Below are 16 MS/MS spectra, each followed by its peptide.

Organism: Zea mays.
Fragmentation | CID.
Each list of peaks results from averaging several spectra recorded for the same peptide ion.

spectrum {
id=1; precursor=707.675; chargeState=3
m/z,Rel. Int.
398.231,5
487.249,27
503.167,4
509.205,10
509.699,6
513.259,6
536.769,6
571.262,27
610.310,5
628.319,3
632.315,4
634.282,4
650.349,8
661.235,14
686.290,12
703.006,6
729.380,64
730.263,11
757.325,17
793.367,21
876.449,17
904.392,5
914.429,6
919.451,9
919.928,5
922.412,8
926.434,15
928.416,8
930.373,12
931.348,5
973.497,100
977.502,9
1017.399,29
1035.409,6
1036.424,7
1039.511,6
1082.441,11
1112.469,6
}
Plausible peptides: {"SDANDSASSLSLPFPQISER": "90%"}
Modifications: none
Annotated peaks:
mz,ion
973.497,y8
729.380,y6
1017.399,b11-H2O
487.249,y8^2+
876.449,y7
661.235,b7
930.373,b10-H2O
1036.424,b11 M+1
1035.409,b11
931.348,b10-NH3
503.167,b5

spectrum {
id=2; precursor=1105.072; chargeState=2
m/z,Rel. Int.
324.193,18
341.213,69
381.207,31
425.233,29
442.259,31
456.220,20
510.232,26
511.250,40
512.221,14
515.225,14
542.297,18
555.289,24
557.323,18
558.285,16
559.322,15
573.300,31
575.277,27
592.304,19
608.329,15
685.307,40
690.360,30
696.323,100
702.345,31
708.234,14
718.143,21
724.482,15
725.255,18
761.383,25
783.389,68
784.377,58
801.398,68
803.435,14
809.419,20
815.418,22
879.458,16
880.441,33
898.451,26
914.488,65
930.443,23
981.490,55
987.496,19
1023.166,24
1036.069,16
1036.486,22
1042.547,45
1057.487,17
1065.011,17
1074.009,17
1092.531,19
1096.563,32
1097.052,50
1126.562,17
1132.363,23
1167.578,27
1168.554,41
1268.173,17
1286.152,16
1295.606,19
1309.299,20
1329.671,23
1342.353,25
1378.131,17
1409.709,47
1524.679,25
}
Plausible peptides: {"QLVTMEVIQWTALWEFSK": "99%"}
Modifications: none
Annotated peaks:
mz,ion
696.323,y5
341.213,b3
801.398,b7
783.389,b7-H2O
914.488,b8
784.377,b7-NH3
981.490,y8
1042.547,b9
685.307,b6-NH3
880.441,y7
442.259,b4
381.207,y3
702.345,b6
573.300,b5
425.233,b4-NH3
575.277,y9-H2O^2+
1167.578,y9
555.289,b5-H2O
1329.671,b11
809.419,y6
1295.606,y10
324.193,b3-NH3

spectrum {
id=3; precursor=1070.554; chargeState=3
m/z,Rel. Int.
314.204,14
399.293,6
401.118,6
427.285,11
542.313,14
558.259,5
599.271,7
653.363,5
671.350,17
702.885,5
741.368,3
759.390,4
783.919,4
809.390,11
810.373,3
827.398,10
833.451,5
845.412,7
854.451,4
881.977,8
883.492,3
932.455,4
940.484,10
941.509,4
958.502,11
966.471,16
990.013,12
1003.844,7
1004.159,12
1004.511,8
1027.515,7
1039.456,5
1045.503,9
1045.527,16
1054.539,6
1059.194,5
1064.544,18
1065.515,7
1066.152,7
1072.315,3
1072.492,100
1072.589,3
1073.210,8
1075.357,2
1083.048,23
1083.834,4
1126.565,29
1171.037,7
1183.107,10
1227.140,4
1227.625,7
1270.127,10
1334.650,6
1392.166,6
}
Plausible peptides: {"SLLIDESSLSGESEPVYVSQDKPFILAGTK": "90%"}
Modifications: none
Annotated peaks:
mz,ion
1126.565,y21^2+
1083.048,y20^2+
1064.544,precursor-H2O^3+
671.350,b6
1045.527,b10
314.204,b3
542.313,b5
990.013,y18^2+
958.502,b9
427.285,b4
1270.127,y24^2+
827.398,b8-H2O
940.484,b9-H2O
1183.107,y22^2+
881.977,y16^2+
1027.515,b10-H2O
845.412,b8
1003.844,y28^3+
399.293,a4
1054.539,y19^2+
1392.166,y26^2+
1334.650,y25^2+
833.451,y15^2+
783.919,y14^2+
1072.589,y10-NH3

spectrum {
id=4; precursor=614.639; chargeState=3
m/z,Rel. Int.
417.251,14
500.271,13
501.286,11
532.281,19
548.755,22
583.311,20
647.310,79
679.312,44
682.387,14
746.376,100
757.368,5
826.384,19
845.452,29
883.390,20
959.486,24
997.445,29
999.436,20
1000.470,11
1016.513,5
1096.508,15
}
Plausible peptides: {"RFLDM[Oxidation]FGNVVM[Oxidation]DIPR": "99%"}
Modifications: oxidation on M5 and oxidation on M11 | Species: Zea mays
Annotated peaks:
mz,ion
746.376,y6
647.310,y5
679.312,b5
997.445,b8
845.452,y7
959.486,y8
548.755,b9^2+
883.390,b7
583.311,y5-CH4SO
532.281,b4
826.384,b6
1096.508,b9
682.387,y6-CH4SO
417.251,b3
500.271,y4
1016.513,y9

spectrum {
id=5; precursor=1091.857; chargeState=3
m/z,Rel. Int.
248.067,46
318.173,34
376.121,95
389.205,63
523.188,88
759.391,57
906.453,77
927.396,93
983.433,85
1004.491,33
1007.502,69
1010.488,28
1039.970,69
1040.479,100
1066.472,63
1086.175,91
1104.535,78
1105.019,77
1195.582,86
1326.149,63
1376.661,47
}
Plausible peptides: {"SC[Carbamidomethyl]QFTTDLIAMNHADFIITSTFQEIAGNK": "90%"}
Modifications: carbamidomethylation on C2 | Species: Zea mays
Annotated peaks:
mz,ion
1040.479,b18^2+ M+1
376.121,b3
1086.175,precursor-NH3^3+
523.188,b4
1195.582,y11
983.433,b17^2+
1104.535,y20^2+
1105.019,y20^2+ M+1
906.453,y8
1007.502,y9
1039.970,b18^2+
1066.472,b9
389.205,y4
759.391,y7
248.067,b2
318.173,y3

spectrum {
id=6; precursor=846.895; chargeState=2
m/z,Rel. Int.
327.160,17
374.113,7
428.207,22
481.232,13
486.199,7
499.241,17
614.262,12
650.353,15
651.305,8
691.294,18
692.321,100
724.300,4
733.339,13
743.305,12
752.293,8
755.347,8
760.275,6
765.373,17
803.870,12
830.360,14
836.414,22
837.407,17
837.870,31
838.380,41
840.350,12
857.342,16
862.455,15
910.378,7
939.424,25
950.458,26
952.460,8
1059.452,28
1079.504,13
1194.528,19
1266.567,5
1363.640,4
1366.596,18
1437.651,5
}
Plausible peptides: {"SPAATADENADLSFAGR": "99%"}
Modifications: none
Annotated peaks:
mz,ion
838.380,precursor-NH3^2+
837.870,precursor-H2O^2+
950.458,y9
428.207,b5
836.414,y8
1194.528,y11
1366.596,y13
499.241,b6
765.373,y7
327.160,b4
837.407,y8 M+1
857.342,b9
650.353,y6
1079.504,y10
481.232,b6-H2O
614.262,b7
743.305,b8
910.378,b10-H2O
1437.651,y14

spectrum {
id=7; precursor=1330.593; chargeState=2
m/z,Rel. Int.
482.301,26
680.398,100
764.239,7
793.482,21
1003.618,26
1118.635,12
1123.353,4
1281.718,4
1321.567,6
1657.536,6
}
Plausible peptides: {"TGC[Carbamidomethyl]TGGDDNDEADAYDPLLPTPPLR": "90%"}
Modifications: carbamidomethylation on C3
Annotated peaks:
mz,ion
680.398,y6
1003.618,y9
482.301,y4
793.482,y7
1118.635,y10
764.239,b8
1657.536,b16
1321.567,precursor-H2O^2+
1281.718,y11

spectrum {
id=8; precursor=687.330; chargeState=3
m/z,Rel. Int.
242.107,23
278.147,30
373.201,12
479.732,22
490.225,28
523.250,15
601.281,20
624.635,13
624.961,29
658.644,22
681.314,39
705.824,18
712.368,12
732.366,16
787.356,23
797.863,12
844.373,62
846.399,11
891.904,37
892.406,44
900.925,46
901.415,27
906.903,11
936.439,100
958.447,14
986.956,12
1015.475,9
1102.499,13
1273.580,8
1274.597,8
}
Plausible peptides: {"STALNYHLDSPENKPDMK": "99%"}
Modifications: none
Annotated peaks:
mz,ion
936.439,y16^2+
844.373,y14^2+
900.925,y15^2+
892.406,y15-NH3^2+
681.314,precursor-H2O^3+
891.904,b16^2+
278.147,y2
490.225,y4
901.415,y15^2+ M+1
787.356,b7
242.107,b3-H2O
479.732,y8^2+
601.281,y5-NH3
705.824,y12^2+
732.366,y6
523.250,y9^2+
958.447,y8
1102.499,b10
624.635,y16^3+
986.956,y17^2+
373.201,b4
1015.475,b9
1274.597,y11 M+1
1273.580,y11

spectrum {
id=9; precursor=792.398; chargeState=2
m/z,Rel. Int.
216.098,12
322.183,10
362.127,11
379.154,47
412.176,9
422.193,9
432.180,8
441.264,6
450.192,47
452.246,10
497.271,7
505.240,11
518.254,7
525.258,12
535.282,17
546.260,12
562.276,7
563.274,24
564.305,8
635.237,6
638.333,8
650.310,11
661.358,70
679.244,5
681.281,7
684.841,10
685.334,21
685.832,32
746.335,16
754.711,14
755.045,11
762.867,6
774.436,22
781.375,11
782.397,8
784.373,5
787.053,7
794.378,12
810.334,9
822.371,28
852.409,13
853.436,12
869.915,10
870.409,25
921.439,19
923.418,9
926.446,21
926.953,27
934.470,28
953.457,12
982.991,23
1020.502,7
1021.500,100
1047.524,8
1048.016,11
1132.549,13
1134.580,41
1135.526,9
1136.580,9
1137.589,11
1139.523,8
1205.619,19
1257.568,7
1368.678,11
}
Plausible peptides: {"SQYAISC[Carbamidomethyl]LPLEFR": "99%"}
Modifications: carbamidomethylation on C7
Annotated peaks:
mz,ion
1021.500,y8
661.358,y5
379.154,b3
450.192,b4
1134.580,y9
934.470,y7
563.274,b5
774.436,y6
1205.619,y10
535.282,a5
216.098,b2
362.127,b3-NH3
650.310,b6
1368.678,y11
322.183,y2
684.841,y11^2+
810.334,b7
923.418,b8
422.193,a4
564.305,y4
432.180,b4-H2O

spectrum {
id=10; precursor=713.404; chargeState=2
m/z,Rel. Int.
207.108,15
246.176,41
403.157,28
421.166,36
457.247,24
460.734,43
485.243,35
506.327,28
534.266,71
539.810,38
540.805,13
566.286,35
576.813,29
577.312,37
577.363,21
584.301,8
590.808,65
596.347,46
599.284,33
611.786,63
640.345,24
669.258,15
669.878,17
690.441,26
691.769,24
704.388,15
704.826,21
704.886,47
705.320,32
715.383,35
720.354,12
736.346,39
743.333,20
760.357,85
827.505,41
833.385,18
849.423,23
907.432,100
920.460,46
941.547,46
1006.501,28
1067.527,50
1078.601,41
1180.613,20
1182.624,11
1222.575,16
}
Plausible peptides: {"SFIHNHLAFLVK": "99%"}
Modifications: none
Annotated peaks:
mz,ion
534.266,b9^2+
590.808,b10^2+
1067.527,b9
704.886,precursor-NH3^2+
596.347,y10^2+
941.547,y8
920.460,b8
460.734,b8^2+
827.505,y7
246.176,y2
1078.601,y9
736.346,b6
539.810,y9^2+
485.243,b4
599.284,b5
506.327,y4
690.441,y6
457.247,a4
640.345,b11^2+
849.423,b7
577.363,y5
1180.613,b10
669.878,y11^2+
704.388,precursor-H2O^2+
207.108,a2

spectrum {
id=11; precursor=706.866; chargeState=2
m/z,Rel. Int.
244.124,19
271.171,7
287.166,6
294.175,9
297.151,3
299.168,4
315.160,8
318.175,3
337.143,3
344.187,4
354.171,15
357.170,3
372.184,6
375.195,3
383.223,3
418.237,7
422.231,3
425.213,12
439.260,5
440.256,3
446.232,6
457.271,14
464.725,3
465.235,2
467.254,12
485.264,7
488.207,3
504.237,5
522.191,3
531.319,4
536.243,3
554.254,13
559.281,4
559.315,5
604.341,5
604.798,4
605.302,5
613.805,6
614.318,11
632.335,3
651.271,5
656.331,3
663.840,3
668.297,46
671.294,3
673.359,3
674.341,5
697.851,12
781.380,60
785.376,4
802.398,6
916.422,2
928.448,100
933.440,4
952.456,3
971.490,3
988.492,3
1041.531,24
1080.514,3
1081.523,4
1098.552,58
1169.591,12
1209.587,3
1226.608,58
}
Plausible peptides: {"SVGAGLFLNEMFK": "99%"}
Modifications: none
Annotated peaks:
mz,ion
928.448,y7
781.380,y6
1226.608,y11
1098.552,y9
668.297,y5
1041.531,y8
244.124,b3
354.171,b5-H2O
457.271,a6
554.254,y4
1169.591,y10
425.213,y3
467.254,b6-H2O
697.851,precursor-H2O^2+
614.318,b7-H2O
294.175,y2
315.160,b4
485.264,b6
372.184,b5
287.166,a4
613.805,y11^2+
504.237,int(FLNE)
604.341,a7
651.271,y5-NH3
605.302,y11-NH3^2+
604.798,y11-H2O^2+
299.168,int(GAGL)
344.187,a5
1081.523,y9-NH3
464.725,y7^2+
357.170,int(LNE)
632.335,b7
375.195,int(FLN)
988.492,b10
522.191,int(NEMF)
1209.587,y11-NH3
488.207,int(LNEM)
318.175,int(GLF)
297.151,b4-H2O
536.243,y4-H2O
465.235,y7^2+ M+1

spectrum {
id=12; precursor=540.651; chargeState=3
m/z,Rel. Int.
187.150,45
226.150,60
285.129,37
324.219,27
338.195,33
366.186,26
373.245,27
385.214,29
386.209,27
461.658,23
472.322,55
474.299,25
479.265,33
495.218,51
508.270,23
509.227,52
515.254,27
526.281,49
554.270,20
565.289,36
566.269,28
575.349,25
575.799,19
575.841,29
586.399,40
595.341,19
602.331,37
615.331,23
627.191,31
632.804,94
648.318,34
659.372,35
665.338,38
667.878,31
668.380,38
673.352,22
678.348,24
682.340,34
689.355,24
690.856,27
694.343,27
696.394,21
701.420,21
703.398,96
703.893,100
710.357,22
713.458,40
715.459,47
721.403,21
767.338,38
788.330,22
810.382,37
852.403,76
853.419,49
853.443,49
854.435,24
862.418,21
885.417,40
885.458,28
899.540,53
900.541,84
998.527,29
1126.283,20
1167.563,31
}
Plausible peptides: {"TIAANHLWQLVVVR": "99%"}
Modifications: none
Annotated peaks:
mz,ion
703.893,y12^2+ M+1
703.398,y12^2+
472.322,y4
899.540,y7
713.458,y6
668.380,y11^2+ M+1
659.372,y11-NH3^2+
667.878,y11^2+
575.841,y9^2+ M+1
373.245,y3
575.349,y9^2+
615.331,b11-H2O^2+
721.403,b7

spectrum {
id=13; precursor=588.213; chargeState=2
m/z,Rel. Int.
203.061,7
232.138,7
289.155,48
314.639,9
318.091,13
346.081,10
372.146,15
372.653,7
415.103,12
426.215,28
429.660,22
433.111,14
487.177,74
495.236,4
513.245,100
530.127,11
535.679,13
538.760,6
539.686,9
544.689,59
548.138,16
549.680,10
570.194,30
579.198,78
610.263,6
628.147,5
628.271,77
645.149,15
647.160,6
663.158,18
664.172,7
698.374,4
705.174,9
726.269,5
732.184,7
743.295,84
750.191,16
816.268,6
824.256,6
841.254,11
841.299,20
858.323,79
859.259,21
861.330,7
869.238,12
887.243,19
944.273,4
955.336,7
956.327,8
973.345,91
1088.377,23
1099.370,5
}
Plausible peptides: {"SDDDDDSHGGR": "99%"}
Modifications: none
Annotated peaks:
mz,ion
513.245,y5
973.345,y9
743.295,y7
858.323,y8
579.198,precursor-H2O^2+
628.271,y6
487.177,y9^2+
544.689,y10^2+
289.155,y3
426.215,y4
1088.377,y10
429.660,y8^2+
859.259,a8
841.299,y8-NH3
887.243,b8
663.158,b6
750.191,b7
548.138,b5
372.146,y7^2+
645.149,b6-H2O
433.111,b4
318.091,b3
535.679,y10-H2O^2+
415.103,b4-H2O
869.238,b8-H2O
530.127,b5-H2O
346.081,int(DDD)
314.639,y6^2+
956.327,y9-NH3
955.336,y9-H2O
664.172,b6 M+1
203.061,b2
232.138,y2
372.653,y7^2+ M+1
732.184,b7-H2O
610.263,y6-H2O
726.269,y7-NH3
495.236,y5-H2O
944.273,b9

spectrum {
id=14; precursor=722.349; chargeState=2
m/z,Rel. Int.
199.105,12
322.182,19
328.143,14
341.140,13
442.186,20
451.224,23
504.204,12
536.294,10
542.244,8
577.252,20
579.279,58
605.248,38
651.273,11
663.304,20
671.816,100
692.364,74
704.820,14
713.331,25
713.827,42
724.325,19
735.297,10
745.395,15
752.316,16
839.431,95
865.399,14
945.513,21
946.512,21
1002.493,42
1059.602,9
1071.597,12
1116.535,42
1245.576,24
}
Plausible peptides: {"TPENYFIQEFR": "99%"}
Modifications: none
Annotated peaks:
mz,ion
671.816,y10^2+
839.431,y6
692.364,y5
579.279,y4
713.827,precursor-NH3^2+
1116.535,y8
1002.493,y7
605.248,b5
713.331,precursor-H2O^2+
1245.576,y9
451.224,y3
663.304,y10-NH3^2+
442.186,b4
577.252,a5
724.325,a6
322.182,y2
752.316,b6
328.143,b3
865.399,b7
341.140,int(PEN)
504.204,int(PENY)
199.105,b2
651.273,int(PENYF)
735.297,b6-NH3

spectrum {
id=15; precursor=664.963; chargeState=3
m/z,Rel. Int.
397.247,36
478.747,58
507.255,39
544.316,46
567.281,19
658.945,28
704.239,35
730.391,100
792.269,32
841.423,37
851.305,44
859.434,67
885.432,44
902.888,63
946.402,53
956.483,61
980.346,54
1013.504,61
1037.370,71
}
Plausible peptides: {"TSSMHC[Carbamidomethyl]FEGPEWFHLK": "99%"}
Modifications: carbamidomethylation on C6
Annotated peaks:
mz,ion
730.391,y5
1037.370,b9
859.434,y6
902.888,y14^2+
1013.504,y8
956.483,y7
478.747,y7^2+
980.346,b8
946.402,y15^2+
544.316,y4
851.305,b7
507.255,y8^2+
841.423,y6-H2O
397.247,y3
704.239,b6
658.945,precursor-H2O^3+

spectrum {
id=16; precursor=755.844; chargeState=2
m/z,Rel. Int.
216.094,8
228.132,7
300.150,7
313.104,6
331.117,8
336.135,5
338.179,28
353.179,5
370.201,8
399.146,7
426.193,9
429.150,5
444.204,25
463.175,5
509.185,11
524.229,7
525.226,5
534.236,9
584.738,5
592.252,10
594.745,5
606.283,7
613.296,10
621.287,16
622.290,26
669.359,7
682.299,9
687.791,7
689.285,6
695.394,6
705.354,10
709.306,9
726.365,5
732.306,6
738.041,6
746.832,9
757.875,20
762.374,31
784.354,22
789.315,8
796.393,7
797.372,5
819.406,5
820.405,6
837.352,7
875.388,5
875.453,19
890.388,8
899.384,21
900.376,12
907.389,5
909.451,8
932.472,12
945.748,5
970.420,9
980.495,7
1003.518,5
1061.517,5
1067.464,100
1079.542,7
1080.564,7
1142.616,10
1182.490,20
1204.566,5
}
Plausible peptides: {"SGALDPADYPADYR": "99%"}
Modifications: none | Species: Zea mays
Annotated peaks:
mz,ion
1067.464,y9
338.179,y2
444.204,b5
784.354,y6
899.384,y7
1182.490,y10
621.287,y5
900.376,y7 M+1
746.832,precursor-H2O^2+
709.306,b8-H2O
970.420,y8
426.193,b5-H2O
534.236,y9^2+
890.388,b9
216.094,b3
399.146,int(DPAD)
524.229,y4
300.150,int(ALD)
525.226,y9-H2O^2+